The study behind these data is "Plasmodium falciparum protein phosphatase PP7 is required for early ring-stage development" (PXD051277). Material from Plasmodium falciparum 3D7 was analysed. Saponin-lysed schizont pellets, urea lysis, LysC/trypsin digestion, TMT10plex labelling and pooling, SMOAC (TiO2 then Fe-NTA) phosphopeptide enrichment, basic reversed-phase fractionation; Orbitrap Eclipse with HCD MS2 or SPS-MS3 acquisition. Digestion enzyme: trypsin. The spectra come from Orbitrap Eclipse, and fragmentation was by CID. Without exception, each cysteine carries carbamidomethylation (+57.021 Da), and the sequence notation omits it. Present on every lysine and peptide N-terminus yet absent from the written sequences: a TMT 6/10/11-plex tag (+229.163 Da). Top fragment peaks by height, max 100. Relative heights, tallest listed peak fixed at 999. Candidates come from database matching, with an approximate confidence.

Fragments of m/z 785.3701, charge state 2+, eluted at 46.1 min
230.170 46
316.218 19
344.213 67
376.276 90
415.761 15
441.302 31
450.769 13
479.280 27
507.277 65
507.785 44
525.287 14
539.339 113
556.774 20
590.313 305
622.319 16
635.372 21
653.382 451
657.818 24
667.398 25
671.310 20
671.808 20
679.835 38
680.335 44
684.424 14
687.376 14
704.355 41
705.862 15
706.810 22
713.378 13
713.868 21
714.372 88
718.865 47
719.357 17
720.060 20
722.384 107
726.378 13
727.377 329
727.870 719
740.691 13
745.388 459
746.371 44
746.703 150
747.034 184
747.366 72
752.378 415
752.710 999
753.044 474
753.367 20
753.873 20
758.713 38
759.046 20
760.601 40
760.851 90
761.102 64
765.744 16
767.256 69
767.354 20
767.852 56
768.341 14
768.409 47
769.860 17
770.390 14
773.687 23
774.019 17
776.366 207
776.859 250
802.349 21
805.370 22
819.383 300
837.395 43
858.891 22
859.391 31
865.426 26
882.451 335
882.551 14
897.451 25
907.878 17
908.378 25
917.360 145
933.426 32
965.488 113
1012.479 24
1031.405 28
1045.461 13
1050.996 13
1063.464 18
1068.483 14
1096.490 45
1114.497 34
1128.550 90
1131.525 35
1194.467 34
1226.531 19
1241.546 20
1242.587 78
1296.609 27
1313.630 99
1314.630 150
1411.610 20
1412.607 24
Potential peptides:
  NYT(+79.97)NDNYK: 99%
Modifications: phosphorylation on T3
Molecular formula: C60[13C]8H103N14[15N]2O24P
Explained intensity: 33%
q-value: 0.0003
Taxon: Plasmodium falciparum
Residues the ladder does not order: none
Peak identities: {"230.170": "cleaved tag", "316.218": "a1", "344.213": "b1", "376.276": "y1", "479.280": "a2", "507.277": "b2", "539.339": "y2", "590.313": "b3-H3PO4", "635.372": "y3-H2O", "653.382": "y3", "704.355": "b4-H3PO4", "768.409": "y4", "776.366": "p-H2O^2", "776.859": "p-NH3^2", "819.383": "b5-H3PO4", "865.426": "y5-NH3", "882.451": "y5", "917.360": "b5", "933.426": "b6-H3PO4", "965.488": "y6-H3PO4", "1031.405": "b6", "1045.461": "y6-H2O", "1063.464": "y6", "1096.490": "b7-H3PO4", "1128.550": "y7-H3PO4", "1194.467": "b7", "1226.531": "y7"}